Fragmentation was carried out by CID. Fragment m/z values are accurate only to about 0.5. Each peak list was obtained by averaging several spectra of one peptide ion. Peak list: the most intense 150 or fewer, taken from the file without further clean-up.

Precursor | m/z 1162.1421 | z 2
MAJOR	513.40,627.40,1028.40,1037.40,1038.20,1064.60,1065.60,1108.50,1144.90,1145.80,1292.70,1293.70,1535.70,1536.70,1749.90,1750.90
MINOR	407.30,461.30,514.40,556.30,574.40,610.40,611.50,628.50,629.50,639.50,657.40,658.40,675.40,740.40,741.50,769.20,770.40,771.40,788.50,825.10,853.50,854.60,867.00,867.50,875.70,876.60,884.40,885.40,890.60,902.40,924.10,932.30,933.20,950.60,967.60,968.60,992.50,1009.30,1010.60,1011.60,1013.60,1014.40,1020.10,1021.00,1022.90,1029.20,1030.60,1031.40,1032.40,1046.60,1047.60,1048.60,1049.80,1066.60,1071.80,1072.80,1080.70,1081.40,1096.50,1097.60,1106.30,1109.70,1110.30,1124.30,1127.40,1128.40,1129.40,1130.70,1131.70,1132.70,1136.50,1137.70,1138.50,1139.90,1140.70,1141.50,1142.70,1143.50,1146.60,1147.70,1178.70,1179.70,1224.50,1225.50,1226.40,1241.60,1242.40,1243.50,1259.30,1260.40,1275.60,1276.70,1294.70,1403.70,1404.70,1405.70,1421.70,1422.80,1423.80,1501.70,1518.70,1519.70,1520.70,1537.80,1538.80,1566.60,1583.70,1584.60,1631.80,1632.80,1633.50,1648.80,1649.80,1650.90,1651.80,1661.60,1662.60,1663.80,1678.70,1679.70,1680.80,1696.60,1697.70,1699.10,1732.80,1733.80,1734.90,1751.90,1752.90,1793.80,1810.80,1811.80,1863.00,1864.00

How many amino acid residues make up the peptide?
The peptide has 20 residues.

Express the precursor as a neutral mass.
By the relation M = (m/z − 1.00728) × 2, M is 2322.270 Da.

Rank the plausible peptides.
YSPLITINENNPNLINPIKR
Confidence in the match: 99%
Other contenders: none found

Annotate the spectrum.
b4+ at 461.30; y4+ at 513.40; y4+ iso1 at 514.40; b5-H2O+ at 556.30; b5+ at 574.40; y5-NH3+ at 610.40; y5+ at 627.40; y5+ iso1 at 628.50; b6-H2O+ at 657.40; b6-H2O+ iso1 at 658.40; b6+ at 675.40; y6+ at 740.40; y6+ iso1 at 741.50; b7-H2O+ at 770.40; b7+ at 788.50; y7+ at 853.50; y7+ iso1 at 854.60; y15++ at 875.70; b8-H2O+ at 884.40; b8-NH3+ at 885.40; b8+ at 902.40; y16++ at 932.30; y8-NH3+ at 950.60; y8+ at 967.60; y8+ iso1 at 968.60; b9+ at 1031.40; y18++ at 1037.40; y9-H2O+ at 1046.60; y9-NH3+ at 1047.60; y9-NH3+ iso1 at 1048.60; y9+ at 1064.60; y9+ iso1 at 1065.60; y10+ at 1178.70; y10+ iso1 at 1179.70; b11-H2O+ at 1241.60; y11-NH3+ at 1275.60; y11-NH3+ iso1 at 1276.70; y11+ at 1292.70; y11+ iso1 at 1293.70; y12-H2O+ at 1403.70; y12-NH3+ at 1404.70; y12-NH3+ iso1 at 1405.70; y12+ at 1421.70; y12+ iso1 at 1422.80; y13-NH3+ at 1518.70; y13-NH3+ iso1 at 1519.70; y13+ at 1535.70; y13+ iso1 at 1536.70; b14+ at 1583.70; b14+ iso1 at 1584.60; y14-NH3+ at 1631.80; y14-NH3+ iso1 at 1632.80; y14+ at 1648.80; y14+ iso1 at 1649.80; y15-NH3+ at 1732.80; y15-NH3+ iso1 at 1733.80; y15+ at 1749.90; y15+ iso1 at 1750.90; b16-NH3+ at 1793.80; b16+ at 1810.80; b16+ iso1 at 1811.80; y16+ at 1863.00; y16+ iso1 at 1864.00

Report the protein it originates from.
NADH-ubiquinone oxidoreductase chain 5 (Mt-nd5, P11661), residues 436 to 455.

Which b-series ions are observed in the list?
b4, b5, b6, b7, b8, b9, b14 and b16.

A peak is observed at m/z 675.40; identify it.
mz=675.40; ion=b6+; description=the first 6 residues (YSPLIT), charge 1+

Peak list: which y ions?
y4, y5, y6, y7, y8, y9, y10, y11, y12, y13, y14, y15, y16 and y18.